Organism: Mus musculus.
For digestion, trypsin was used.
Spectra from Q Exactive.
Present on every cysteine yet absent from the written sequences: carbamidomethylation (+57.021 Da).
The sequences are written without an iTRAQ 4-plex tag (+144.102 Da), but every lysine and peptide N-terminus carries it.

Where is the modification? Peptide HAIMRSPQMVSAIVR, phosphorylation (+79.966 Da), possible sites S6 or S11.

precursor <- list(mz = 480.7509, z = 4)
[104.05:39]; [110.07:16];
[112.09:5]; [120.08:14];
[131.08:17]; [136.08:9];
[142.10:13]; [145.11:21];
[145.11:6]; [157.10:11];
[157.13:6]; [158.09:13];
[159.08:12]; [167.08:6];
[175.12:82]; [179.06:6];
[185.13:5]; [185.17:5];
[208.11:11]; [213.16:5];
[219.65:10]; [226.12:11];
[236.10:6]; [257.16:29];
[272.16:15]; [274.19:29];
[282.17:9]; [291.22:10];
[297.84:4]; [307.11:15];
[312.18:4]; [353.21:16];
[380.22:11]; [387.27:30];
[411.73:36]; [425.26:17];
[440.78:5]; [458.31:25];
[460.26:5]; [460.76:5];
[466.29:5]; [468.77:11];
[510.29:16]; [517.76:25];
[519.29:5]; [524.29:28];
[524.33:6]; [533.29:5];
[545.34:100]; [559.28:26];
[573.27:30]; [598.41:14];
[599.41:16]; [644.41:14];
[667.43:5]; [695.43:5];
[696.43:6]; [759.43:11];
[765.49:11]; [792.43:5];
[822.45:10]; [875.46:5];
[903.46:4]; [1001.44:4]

It is on S6, making the peptide HAIMRS(ph)PQMVSAIVR. Judged by y5+ at 545.34, b8++ at 573.27 and y6+ at 644.41, the fit is to S6 and not to S11.

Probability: 0.99
Peak identities:
  545.34 y5+
  175.12 y1+
  104.05 M immonium
  411.73 b6-H3PO4++
  573.27 b8++
  387.27 y3+
  274.19 y2+
  257.16 y2-NH3+
  524.29 b8-H3PO4++
  458.31 y4+
  145.11 tag ion
  131.08 internal-SA-CO
  353.21 b2+
  110.07 H immonium
  272.16 internal-SAI
  644.41 y6+
  158.09 y1-NH3+
  159.08 internal-SA
  226.12 internal-PQ
  822.45 b6-H3PO4+
  282.17 b1+
  157.13 internal-AI-CO
  213.16 internal-IV
  112.09 R-NH3 immonium
  185.17 internal-IV-CO
  460.76 b7-H3PO4++ isotope
  460.26 b7-H3PO4++
  466.29 b3+
  185.13 internal-AI